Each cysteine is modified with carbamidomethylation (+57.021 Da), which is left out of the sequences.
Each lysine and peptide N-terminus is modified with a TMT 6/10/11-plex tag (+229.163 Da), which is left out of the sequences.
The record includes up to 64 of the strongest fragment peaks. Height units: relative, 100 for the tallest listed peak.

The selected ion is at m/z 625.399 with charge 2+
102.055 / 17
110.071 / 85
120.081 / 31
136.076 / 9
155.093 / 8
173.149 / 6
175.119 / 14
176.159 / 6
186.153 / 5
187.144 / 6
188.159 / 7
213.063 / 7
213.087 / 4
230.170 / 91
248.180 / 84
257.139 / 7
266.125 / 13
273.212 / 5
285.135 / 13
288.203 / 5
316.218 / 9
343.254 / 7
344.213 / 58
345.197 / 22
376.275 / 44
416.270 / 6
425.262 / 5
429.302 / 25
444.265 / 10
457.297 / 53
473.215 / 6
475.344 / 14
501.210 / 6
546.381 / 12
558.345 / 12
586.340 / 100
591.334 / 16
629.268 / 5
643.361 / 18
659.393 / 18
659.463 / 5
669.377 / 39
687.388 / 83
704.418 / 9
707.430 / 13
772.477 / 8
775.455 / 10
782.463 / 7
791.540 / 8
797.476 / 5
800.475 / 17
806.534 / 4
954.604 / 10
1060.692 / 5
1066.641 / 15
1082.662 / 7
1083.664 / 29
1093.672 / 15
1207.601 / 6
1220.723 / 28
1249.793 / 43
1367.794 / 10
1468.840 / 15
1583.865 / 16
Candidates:
1. DVFIAVK (very likely)
Modifications: only the fixed ones
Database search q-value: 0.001
Precursor neutral mass: 1248.783 Da
Stretches of unproven order: none
Fragment assignments: 230.170 (tag ion), 376.275 (y1), 1249.793 (p), 120.081 (immonium F), 345.197 (b1), 591.334 (b3), 475.344 (y2), 546.381 (y3), 444.265 (b2), 775.455 (b5), 704.418 (b4), 416.270 (a2), 659.463 (y4), 806.534 (y5)

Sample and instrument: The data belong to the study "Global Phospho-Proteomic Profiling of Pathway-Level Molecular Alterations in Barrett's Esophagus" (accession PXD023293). Source organism: Homo sapiens. Conditions of this sample: material: esophageal biopsy; multiplexed: Barrett's esophagus, paired adjacent normal and non-Barrett's control biopsies. Enzyme: trypsin. Spectra from Q Exactive HF-X. Note that fragments of known charge are reported as if singly charged.